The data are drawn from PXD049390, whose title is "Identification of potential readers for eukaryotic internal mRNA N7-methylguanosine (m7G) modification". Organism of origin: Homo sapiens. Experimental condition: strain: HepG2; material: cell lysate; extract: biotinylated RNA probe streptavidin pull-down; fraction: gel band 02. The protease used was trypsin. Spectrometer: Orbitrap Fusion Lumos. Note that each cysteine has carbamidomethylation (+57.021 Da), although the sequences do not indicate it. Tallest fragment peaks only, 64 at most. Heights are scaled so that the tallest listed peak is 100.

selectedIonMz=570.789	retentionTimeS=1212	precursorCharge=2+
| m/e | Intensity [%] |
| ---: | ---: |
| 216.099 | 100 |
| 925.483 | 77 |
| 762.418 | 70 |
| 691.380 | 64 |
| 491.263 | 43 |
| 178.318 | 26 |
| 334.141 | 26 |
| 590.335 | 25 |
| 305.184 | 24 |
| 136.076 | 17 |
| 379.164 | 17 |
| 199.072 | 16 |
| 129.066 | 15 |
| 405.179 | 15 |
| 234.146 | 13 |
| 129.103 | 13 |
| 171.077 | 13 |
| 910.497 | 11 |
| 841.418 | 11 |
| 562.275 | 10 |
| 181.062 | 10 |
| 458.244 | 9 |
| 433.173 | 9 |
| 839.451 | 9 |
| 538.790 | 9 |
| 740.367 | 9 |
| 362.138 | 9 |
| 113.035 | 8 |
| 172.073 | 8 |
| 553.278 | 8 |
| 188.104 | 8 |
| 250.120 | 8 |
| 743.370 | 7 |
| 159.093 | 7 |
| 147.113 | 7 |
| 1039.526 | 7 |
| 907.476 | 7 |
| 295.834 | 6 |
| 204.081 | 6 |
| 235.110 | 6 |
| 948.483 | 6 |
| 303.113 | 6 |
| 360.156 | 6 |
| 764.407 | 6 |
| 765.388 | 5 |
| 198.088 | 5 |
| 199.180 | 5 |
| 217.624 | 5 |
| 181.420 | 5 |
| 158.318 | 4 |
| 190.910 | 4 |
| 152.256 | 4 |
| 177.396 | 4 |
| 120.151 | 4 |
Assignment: TNYATVWASK (firm)
Calculated mass: 1139.5611 Da | Explained intensity: 68% | Backbone bonds with an ion: 9 of 9 | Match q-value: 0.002 | From protein: ATP-dependent RNA helicase A (DHX9, Q08211) | Position in protein: 746-755 | Protein's organism: Homo sapiens | Residues whose order the peaks leave open: none
Peaks accounted for: b2 = 216.10, y8 = 925.48, y7 = 762.42, y6 = 691.38, y4 = 491.26, y5 = 590.34, y3 = 305.18, immonium Y = 136.08, b3 = 379.16, b2-NH3 = 199.07, y2 = 234.15, y1-H2O = 129.10, parent-NH3++ = 562.28, int(ATVW) = 458.24, b4-NH3 = 433.17, b3-NH3 = 362.14, a2 = 188.10, immonium W = 159.09, y1 = 147.11, y9 = 1039.53, y8-H2O = 907.48, int(YA) = 235.11, b2-H2O = 198.09